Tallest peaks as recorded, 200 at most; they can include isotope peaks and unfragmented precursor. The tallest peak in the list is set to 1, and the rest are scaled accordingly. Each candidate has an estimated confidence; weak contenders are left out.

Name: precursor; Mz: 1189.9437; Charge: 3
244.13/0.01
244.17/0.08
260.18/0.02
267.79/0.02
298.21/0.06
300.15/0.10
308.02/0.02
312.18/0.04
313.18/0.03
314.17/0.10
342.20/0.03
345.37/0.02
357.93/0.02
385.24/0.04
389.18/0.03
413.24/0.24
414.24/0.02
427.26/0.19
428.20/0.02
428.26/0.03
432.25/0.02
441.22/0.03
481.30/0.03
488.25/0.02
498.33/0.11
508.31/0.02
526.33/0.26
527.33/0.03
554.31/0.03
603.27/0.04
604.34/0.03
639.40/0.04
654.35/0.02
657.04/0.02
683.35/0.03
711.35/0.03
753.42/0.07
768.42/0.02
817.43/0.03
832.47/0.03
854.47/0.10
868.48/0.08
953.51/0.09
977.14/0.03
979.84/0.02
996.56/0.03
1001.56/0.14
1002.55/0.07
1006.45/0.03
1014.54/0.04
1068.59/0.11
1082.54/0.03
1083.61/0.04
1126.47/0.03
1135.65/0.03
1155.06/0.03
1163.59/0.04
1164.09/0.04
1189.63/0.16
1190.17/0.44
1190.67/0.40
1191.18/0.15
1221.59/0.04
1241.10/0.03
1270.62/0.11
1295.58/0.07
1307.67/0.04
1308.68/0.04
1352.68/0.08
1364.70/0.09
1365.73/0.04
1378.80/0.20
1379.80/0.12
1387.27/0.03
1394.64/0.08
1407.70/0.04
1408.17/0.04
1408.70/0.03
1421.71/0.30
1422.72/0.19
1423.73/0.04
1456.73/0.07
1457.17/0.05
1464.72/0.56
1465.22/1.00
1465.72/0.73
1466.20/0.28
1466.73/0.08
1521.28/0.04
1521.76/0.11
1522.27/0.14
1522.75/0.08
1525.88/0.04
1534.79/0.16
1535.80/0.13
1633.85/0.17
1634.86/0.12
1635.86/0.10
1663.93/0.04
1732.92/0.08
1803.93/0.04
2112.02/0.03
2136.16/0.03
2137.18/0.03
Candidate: ILAEVLPQYVDQSC[Carbamidomethyl]FAVVLGGPQETGQLLEHR selected as M+1
Probability correct: 60%
Other candidates: ILAEVLPQ[Deamidated]YVDQSC[Carbamidomethyl]FAVVLGGPQETGQLLEHR, probability 25%; ILAEVLPQYVDQ[Deamidated]SC[Carbamidomethyl]FAVVLGGPQETGQLLEHR, probability 5%
Protein: Aldehyde dehydrogenase family 3 member B1 (ALDH3B1, P43353)
Organism: Homo sapiens
Measured neutral mass: 3566.809 Da (M+1 peak)
Ions assigned for the first candidate:
* 312.18 = y2
* 441.22 = y3
* 554.31 = y4
* 953.51 = y8
* 1082.54 = y9
* 1307.67 = y11
* 654.35 = y11^2+
* 1364.70 = y12
* 1421.71 = y13
* 711.35 = y13^2+
* 1534.79 = y14
* 1633.85 = y15
* 817.43 = y15^2+
* 1732.92 = y16
* 1163.59 = y21^2+
* 1270.62 = y23^2+
* 1464.72 = y26^2+
* 1521.28 = y27^2+
* 298.21 = b3
* 427.26 = b4
* 526.33 = b5
* 639.40 = b6
* 1155.06 = y21-NH3^2+
* 1407.70 = y25-NH3^2+
* 508.31 = b5-H2O
* 498.33 = a5
* 300.15 = AEV internal
* 314.17 = LAE internal
* 342.20 = EVL internal
* 389.18 = PQY internal
* 413.24 = LAEV internal
* 488.25 = PQYV internal
* 603.27 = PQYVD internal
* 414.24 = LAEV internal isotope
* 428.26 = b4 isotope
* 527.33 = b5 isotope
* 1164.09 = y21^2+ isotope
* 1308.68 = y11 isotope
* 1422.72 = y13 isotope
* 1423.73 = y13 2nd isotope
* 1465.22 = y26^2+ isotope
* 1465.72 = y26^2+ 2nd isotope
* 1535.80 = y14 isotope
* 1634.86 = y15 isotope
* 1635.86 = y15 2nd isotope

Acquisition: Sample organism: Homo sapiens. The sample: run type: fraction series; strain: MHCC97H; material: cells; health: hepatocellular carcinoma; method: Q Exactive, data-dependent LC-MS/MS; fraction: fraction 16. Fragmentation was carried out by HCD.